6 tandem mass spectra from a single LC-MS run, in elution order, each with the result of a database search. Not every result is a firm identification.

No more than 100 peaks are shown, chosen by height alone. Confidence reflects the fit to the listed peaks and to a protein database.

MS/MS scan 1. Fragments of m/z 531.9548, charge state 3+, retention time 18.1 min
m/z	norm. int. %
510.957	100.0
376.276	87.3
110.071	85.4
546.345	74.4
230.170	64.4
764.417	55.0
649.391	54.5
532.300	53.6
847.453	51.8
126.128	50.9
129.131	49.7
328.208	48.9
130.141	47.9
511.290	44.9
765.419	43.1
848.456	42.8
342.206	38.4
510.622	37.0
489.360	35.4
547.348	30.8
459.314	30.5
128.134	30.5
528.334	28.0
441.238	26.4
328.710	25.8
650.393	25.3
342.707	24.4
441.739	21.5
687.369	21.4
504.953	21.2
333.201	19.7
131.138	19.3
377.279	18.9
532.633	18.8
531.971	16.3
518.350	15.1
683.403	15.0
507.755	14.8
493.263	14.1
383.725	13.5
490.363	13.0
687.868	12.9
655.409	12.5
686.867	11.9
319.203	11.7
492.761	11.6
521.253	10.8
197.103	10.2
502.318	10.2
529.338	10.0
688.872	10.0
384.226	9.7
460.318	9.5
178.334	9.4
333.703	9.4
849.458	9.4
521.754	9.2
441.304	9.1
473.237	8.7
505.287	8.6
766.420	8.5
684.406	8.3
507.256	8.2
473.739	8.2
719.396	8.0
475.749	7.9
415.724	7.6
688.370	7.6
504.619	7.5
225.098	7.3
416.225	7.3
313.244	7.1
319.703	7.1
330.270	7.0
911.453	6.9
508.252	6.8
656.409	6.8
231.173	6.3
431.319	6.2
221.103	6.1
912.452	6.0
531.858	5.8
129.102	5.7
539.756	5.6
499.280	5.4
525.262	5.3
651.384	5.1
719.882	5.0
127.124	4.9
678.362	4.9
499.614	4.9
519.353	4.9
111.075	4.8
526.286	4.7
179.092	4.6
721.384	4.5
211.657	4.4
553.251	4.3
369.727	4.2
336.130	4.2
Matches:
1) K[+229.1629]TSHM[+15.9949]DC[+57.0215]IK[+229.1629]: likely, 75%
2) [+229.1629]-KTSHM[+15.9949]DC[+57.0215]IK[+229.1629]: unlikely, 15%
These differ only in where the modification sits.
Organism: Bos taurus | Measured neutral mass: 1592.843 Da
Matched peaks under the best match:
376.28: y(1)
489.36: y(2)
649.39: y(3)
764.42: y(4)
911.45: y(5)
459.31: b(2)
546.35: b(3)
683.40: b(4)
342.21: b(4)^2
415.72: b(5)^2
473.24: b(6)^2
553.25: b(7)^2
847.45: y(5)-CH4SO
441.30: b(2)-H2O
528.33: b(3)-H2O
333.20: b(4)-H2O^2
330.27: a(1)
431.32: a(2)
518.35: a(3)
655.41: a(4)
510.62: prec-CH4SO^3
197.10: SH-CO internal
225.10: SH internal
110.07: H immonium
230.17: cleaved tag
126.13: reporter
127.12: reporter
128.13: reporter
129.13: reporter
130.14: reporter
131.14: reporter
111.08: H immonium iso1
231.17: cleaved tag iso1
333.70: b(4)-H2O^2 iso1
342.71: b(4)^2 iso1
377.28: y(1) iso1
416.23: b(5)^2 iso1
460.32: b(2) iso1
473.74: b(6)^2 iso1
490.36: y(2) iso1
519.35: a(3) iso1
529.34: b(3)-H2O iso1
547.35: b(3) iso1
650.39: y(3) iso1
656.41: a(4) iso1
684.41: b(4) iso1
765.42: y(4) iso1
766.42: y(4) iso2
848.46: y(5)-CH4SO iso1
849.46: y(5)-CH4SO iso2
912.45: y(5) iso1

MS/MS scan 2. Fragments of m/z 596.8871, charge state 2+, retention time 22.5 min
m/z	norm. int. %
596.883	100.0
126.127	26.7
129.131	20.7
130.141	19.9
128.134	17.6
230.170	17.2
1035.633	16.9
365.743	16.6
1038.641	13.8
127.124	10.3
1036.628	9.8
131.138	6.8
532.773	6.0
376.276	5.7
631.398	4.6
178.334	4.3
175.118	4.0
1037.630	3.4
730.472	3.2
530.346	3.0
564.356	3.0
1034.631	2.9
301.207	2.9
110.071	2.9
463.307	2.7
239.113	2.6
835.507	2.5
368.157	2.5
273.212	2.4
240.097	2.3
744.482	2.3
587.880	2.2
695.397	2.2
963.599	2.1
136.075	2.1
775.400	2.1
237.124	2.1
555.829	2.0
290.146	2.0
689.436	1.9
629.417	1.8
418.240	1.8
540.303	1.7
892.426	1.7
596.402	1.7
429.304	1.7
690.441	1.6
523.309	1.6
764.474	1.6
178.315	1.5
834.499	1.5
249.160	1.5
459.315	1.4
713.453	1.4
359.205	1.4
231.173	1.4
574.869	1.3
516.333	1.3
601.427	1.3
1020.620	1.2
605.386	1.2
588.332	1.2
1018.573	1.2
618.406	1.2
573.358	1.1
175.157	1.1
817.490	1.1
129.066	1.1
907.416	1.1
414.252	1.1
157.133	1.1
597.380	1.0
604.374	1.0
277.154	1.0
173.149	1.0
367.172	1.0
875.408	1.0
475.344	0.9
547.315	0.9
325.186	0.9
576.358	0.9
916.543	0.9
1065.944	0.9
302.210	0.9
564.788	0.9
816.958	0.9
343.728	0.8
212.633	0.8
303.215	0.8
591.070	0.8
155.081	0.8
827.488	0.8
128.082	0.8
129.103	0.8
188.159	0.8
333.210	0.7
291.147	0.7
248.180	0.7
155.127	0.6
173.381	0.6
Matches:
1) K[+229.1629]ASLTSK[+229.1629]: possible, 50%
2) [+229.1629]-KASLTSK[+229.1629]: unlikely, 20%
3) other: unlikely, 30%
These differ only in where the modification sits.
Measured neutral mass: 1191.760 Da
Matched peaks under the best match:
376.28: y(1)
463.31: y(2)
564.36: y(3)
764.47: y(5)
835.51: y(6)
429.30: b(2)
516.33: b(3)
629.42: b(4)
730.47: b(5)
365.74: b(5)^2
817.49: b(6)
601.43: a(4)
587.88: prec-H2O^2
596.88: prec^2
230.17: cleaved tag
126.13: reporter
127.12: reporter
128.13: reporter
129.13: reporter
130.14: reporter
131.14: reporter
231.17: cleaved tag iso1
597.38: prec^2 iso1

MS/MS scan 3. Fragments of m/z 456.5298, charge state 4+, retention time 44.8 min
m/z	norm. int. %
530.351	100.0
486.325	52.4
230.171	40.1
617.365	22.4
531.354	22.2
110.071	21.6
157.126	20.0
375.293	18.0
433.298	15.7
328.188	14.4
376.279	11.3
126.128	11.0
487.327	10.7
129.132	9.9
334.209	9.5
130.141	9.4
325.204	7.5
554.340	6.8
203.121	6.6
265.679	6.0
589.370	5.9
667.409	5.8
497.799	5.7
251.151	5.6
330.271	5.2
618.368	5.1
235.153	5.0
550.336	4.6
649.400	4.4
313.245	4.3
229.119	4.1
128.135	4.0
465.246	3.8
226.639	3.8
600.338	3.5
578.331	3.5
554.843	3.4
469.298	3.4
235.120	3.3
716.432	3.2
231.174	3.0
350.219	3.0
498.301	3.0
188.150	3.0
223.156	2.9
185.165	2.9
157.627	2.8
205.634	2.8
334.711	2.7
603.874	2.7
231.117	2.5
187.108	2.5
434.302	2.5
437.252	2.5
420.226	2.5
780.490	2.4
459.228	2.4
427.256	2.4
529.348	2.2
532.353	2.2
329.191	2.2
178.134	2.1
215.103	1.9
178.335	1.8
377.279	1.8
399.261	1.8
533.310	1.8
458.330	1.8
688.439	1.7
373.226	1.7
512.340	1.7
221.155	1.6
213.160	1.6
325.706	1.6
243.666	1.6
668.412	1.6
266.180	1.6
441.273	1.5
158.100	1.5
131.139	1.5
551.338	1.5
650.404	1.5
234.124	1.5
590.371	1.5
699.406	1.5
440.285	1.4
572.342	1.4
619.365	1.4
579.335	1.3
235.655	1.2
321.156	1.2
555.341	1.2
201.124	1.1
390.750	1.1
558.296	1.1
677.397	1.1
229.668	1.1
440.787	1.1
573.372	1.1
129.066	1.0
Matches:
1) K[+229.1629]QMVIDVLHPGK[+229.1629]: probable, 95%
Modifications: a TMT 6/10/11-plex tag on K1 and a TMT 6/10/11-plex tag on K12 | Chemical formula: C77[13C]8H145N19[15N]2O20S | Organism: Homo sapiens | Measured neutral mass: 1822.090 Da
Matched peaks:
376.28: y(1)
433.30: y(2)
530.35: y(3)
265.68: y(3)^2
667.41: y(4)
334.21: y(4)^2
780.49: y(5)
390.75: y(5)^2
440.29: y(6)^2
497.80: y(7)^2
554.34: y(8)^2
603.87: y(9)^2
486.33: b(2)
243.67: b(2)^2
617.37: b(3)
716.43: b(4)
512.34: y(3)-H2O
649.40: y(4)-H2O
469.30: b(2)-NH3
235.15: b(2)-NH3^2
600.34: b(3)-NH3
699.41: b(4)-NH3
330.27: a(1)
458.33: a(2)
589.37: a(3)
688.44: a(4)
185.17: VI-CO internal
187.11: DV-CO internal
201.12: ID-CO internal
203.12: MV-CO internal
213.16: VI internal
215.10: DV internal
223.16: LH-CO internal
229.12: ID internal
231.12: MV internal
235.12: HP internal
251.15: LH internal
328.19: VID internal
350.22: VLH internal
427.26: VIDV internal
441.27: IDVL internal
459.23: MVID internal
465.25: DVLH internal
110.07: H immonium
230.17: cleaved tag
126.13: reporter
128.14: reporter
129.13: reporter
130.14: reporter
131.14: reporter
231.17: cleaved tag iso1
235.66: b(2)-NH3^2 iso1
266.18: y(3)^2 iso1
329.19: VID internal iso1
334.71: y(4)^2 iso1
377.28: y(1) iso1
434.30: y(2) iso1
440.79: y(6)^2 iso1
487.33: b(2) iso1
498.30: y(7)^2 iso1
531.35: y(3) iso1
532.35: y(3) iso2
554.84: y(8)^2 iso1
555.34: y(8)^2 iso2
590.37: a(3) iso1
618.37: b(3) iso1
650.40: y(4)-H2O iso1
668.41: y(4) iso1

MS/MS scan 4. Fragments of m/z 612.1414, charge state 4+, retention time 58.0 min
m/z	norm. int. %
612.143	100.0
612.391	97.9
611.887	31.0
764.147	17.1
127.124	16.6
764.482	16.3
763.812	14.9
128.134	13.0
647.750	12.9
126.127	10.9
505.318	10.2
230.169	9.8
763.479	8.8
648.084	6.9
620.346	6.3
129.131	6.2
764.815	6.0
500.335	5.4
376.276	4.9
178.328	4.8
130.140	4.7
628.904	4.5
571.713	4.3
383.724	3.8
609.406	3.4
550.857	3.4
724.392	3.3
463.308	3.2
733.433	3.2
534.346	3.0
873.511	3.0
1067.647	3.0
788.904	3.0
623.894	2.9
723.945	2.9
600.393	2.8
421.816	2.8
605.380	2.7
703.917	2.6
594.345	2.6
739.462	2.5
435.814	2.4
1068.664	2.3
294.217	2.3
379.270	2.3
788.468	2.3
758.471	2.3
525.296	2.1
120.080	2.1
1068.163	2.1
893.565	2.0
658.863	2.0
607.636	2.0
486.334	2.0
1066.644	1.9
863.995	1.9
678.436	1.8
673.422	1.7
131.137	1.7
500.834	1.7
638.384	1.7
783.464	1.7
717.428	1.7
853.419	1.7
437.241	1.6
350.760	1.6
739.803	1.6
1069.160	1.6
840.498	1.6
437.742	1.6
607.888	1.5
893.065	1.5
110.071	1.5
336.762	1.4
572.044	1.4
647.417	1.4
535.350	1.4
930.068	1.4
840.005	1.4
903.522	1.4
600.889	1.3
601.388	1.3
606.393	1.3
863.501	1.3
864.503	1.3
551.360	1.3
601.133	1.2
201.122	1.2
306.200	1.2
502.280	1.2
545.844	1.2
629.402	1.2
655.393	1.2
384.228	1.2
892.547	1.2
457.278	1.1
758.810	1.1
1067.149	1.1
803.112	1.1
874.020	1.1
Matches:
1) [+229.1629]-K[+229.1629]IGLETVGVK[+229.1629]IN[+0.9840]EK[+229.1629]: confident, 99%
Modifications: a TMT 6/10/11-plex tag on the N-terminus, a TMT 6/10/11-plex tag on K1, a TMT 6/10/11-plex tag on K10, deamidation on N12 and a TMT 6/10/11-plex tag on K14 | Chemical formula: C100[13C]16H201N21[15N]4O30 | Organism: Homo sapiens | Measured neutral mass: 2444.536 Da
Matched peaks:
376.28: y(1)
505.32: y(2)
620.35: y(3)
733.43: y(4)
545.84: y(5)^2
623.89: y(7)^2
673.42: y(8)^2
723.95: y(9)^2
788.47: y(10)^2
930.07: y(13)^2
294.22: b(1)^2
350.76: b(2)^2
379.27: b(3)^2
435.81: b(4)^2
500.34: b(5)^2
550.86: b(6)^2
600.39: b(7)^2
628.90: b(8)^2
678.44: b(9)^2
571.71: b(10)^3
609.41: b(11)^3
647.75: b(12)^3
607.64: prec-H2O^4
607.89: prec-NH3^4
612.14: prec^4
230.17: cleaved tag
126.13: reporter
127.12: reporter
128.13: reporter
129.13: reporter
130.14: reporter
131.14: reporter
500.83: b(5)^2 iso1
551.36: b(6)^2 iso1
572.04: b(10)^3 iso1
612.39: prec^4 iso1
629.40: b(8)^2 iso1
648.08: b(12)^3 iso1

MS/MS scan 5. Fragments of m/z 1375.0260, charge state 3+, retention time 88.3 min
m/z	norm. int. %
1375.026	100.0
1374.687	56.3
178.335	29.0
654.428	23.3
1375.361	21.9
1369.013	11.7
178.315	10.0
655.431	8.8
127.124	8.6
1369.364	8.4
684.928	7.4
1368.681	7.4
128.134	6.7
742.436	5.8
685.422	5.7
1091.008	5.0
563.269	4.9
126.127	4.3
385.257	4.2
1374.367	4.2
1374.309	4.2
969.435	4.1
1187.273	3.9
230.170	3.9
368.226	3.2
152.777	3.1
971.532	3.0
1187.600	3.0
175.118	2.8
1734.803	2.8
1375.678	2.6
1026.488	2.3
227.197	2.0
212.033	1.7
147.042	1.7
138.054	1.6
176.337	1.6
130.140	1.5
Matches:
1) [+229.1629]-SMDFEEAERSEPTQALELTEDDIK[+229.1629]EDGIVPLR at M+2: probable, 90%
Modifications: a TMT 6/10/11-plex tag on the N-terminus and a TMT 6/10/11-plex tag on K24 | Chemical formula: C171[13C]8H288N42[15N]2O64S | Organism: Homo sapiens | Measured neutral mass: 4122.056 Da (M+2 peak)
Matched peaks:
175.12: y(1)
385.26: y(3)
654.43: y(6)
684.93: y(10)^2
742.44: y(11)^2
971.53: y(15)^2
563.27: b(3)
969.44: b(15)^2
368.23: y(3)-NH3
1368.68: prec-NH3^3
230.17: cleaved tag
126.13: reporter
127.12: reporter
128.13: reporter
130.14: reporter
655.43: y(6) iso1
1369.01: prec-NH3^3 iso1

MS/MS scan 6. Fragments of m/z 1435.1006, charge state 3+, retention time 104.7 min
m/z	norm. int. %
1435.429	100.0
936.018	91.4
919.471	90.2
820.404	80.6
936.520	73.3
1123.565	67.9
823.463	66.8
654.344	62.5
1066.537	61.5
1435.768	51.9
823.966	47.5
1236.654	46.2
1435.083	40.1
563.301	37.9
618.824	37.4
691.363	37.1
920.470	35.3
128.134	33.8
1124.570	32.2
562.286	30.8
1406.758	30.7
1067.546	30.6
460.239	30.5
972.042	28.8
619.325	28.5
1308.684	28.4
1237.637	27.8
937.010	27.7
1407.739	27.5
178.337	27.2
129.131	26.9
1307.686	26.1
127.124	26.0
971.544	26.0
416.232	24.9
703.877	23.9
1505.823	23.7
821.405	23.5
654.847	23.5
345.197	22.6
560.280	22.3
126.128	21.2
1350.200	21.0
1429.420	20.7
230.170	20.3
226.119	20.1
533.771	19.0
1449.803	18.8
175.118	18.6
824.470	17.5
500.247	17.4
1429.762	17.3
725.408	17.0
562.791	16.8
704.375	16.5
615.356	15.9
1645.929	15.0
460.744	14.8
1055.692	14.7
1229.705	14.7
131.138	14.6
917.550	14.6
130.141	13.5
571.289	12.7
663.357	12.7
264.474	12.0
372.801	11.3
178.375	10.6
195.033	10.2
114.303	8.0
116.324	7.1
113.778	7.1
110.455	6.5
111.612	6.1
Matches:
1) [+229.1629]-DAFQEVFGLAVVVGEAGQSNIAPQPVGYAAGLK[+229.1629]GAQER at M+1: probable, 85%
2) [+229.1629]-DAFQEVFGLAVVVGEAGQSN[+0.9840]IAPQPVGYAAGLK[+229.1629]GAQER: unlikely, 10%
Either deamidation, or the instrument picked a heavier isotope.
Modifications: a TMT 6/10/11-plex tag on the N-terminus and a TMT 6/10/11-plex tag on K33 | Chemical formula: C187[13C]8H307N49[15N]2O58 | Organism: Homo sapiens | Measured neutral mass: 4302.280 Da (M+1 peak)
Matched peaks under the best match:
175.12: y(1)
560.28: y(5)
917.55: y(6)
1229.71: y(10)
615.36: y(10)^2
1449.80: y(12)
725.41: y(12)^2
1645.93: y(14)
823.46: y(14)^2
936.02: y(16)^2
971.54: y(17)^2
345.20: b(1)
416.23: b(2)
563.30: b(3)
691.36: b(4)
820.40: b(5)
919.47: b(6)
1066.54: b(7)
1123.57: b(8)
1236.65: b(9)
1307.69: b(10)
1406.76: b(11)
1505.82: b(12)
226.12: PQ internal
230.17: cleaved tag
126.13: reporter
127.12: reporter
128.13: reporter
129.13: reporter
130.14: reporter
131.14: reporter
821.41: b(5) iso1
823.97: y(14)^2 iso1
824.47: y(14)^2 iso2
920.47: b(6) iso1
936.52: y(16)^2 iso1
972.04: y(17)^2 iso1
1067.55: b(7) iso1
1124.57: b(8) iso1
1308.68: b(10) iso1

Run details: Sample from Homo sapiens. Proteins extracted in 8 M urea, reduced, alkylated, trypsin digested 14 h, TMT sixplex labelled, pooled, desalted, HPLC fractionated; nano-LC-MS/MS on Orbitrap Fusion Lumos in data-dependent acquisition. Experimental condition: material: cultured cells. The digestion used trypsin. MS/MS on Orbitrap Fusion Lumos, fragmentation by HCD.